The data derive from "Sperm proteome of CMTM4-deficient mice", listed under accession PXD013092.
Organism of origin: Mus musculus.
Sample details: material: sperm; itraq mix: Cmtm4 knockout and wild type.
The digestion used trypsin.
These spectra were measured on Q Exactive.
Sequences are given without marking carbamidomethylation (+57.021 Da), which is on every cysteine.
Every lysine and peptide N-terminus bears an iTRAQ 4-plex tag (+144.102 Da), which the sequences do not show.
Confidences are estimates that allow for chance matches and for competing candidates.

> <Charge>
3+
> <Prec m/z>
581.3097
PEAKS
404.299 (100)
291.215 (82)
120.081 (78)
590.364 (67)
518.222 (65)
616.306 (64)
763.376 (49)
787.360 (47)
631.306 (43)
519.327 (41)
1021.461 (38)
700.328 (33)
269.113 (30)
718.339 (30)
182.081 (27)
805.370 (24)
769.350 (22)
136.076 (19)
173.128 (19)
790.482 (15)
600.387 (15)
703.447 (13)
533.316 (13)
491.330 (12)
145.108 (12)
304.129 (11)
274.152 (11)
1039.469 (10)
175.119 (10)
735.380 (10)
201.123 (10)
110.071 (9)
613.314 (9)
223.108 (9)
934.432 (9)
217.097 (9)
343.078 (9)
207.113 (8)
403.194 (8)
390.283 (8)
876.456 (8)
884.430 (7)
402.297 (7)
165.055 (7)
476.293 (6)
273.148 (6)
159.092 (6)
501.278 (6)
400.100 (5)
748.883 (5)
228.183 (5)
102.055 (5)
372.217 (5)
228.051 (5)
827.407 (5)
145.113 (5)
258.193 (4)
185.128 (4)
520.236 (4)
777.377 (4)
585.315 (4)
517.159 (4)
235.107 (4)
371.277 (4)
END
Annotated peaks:
- 291.22: y1
- 404.30: y2
- 519.33: y3
- 590.36: y4
- 703.45: y5
- 790.48: y6
- 274.15: b1
- 403.19: b2
- 518.22: b3
- 631.31: b4
- 718.34: b5
- 805.37: b6
- 1039.47: b8
- 700.33: b5-H2O
- 787.36: b6-H2O
- 934.43: b7-H2O
- 1021.46: b8-H2O
- 777.38: a6
- 173.13: int LS-CO
- 185.13: int IA
- 201.12: int LS
- 207.11: int SF-CO
- 217.10: int SF-H2O
- 235.11: int SF
- 102.06: imm(E)
- 120.08: imm(F)
- 145.11: whole tag
Candidate sequences:
1) EEDLSSFSIADLK [99%]
Modified residues: only the fixed ones
Precursor error: +2.7 ppm
Source protein: Leukotriene A-4 hydrolase (Lta4h, P24527)
Residues: 481-493
Residues whose order the peaks leave open: none